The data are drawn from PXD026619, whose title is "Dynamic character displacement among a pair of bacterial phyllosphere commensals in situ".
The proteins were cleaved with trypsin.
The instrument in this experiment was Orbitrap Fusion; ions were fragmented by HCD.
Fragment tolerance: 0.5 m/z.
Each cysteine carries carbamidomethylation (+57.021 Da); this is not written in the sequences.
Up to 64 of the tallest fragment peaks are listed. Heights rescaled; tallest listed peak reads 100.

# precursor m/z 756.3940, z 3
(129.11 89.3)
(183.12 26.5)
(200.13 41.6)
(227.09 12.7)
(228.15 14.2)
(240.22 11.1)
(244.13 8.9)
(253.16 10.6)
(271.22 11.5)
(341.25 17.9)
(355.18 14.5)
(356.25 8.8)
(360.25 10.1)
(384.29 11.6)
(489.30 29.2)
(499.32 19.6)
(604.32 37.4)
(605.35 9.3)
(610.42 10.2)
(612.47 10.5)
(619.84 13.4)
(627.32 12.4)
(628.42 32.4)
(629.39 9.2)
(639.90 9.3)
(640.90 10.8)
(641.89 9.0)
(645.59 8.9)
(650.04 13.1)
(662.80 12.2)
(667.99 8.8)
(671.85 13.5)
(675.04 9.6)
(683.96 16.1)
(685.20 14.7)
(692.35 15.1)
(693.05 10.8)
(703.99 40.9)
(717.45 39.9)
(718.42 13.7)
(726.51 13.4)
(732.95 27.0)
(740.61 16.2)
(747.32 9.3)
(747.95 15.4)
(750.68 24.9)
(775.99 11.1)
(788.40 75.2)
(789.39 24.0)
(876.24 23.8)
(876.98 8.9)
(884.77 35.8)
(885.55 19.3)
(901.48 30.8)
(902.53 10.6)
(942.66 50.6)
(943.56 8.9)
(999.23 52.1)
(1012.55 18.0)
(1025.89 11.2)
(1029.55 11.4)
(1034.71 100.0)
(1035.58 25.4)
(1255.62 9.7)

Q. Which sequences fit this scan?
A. AKALDQEQKPEQIAIDEQGR (confident)

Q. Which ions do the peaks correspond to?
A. 360.25: y3+, 489.30: y4+, 604.32: y5+, 717.45: y6+, 788.40: y7+, 901.48: y8+, 1029.55: y9+, 1255.62: y11+, 628.42: y11++, 692.35: y12++, 884.77: y15++, 942.66: y16++, 999.23: y17++, 1034.71: y18++, 732.95: y19+++, 200.13: b2+, 271.22: b3+, 384.29: b4+, 499.32: b5+, 627.32: b6+, 1012.55: b9+, 740.61: b13++, 775.99: b14++, 183.12: b2-NH3+, 253.16: b3-H2O+, 675.04: b12-H2O++, 750.68: precursor-H2O+++, 605.35: y5+ isotope, 718.42: y6+ isotope, 789.39: y7+ isotope, 902.53: y8+ isotope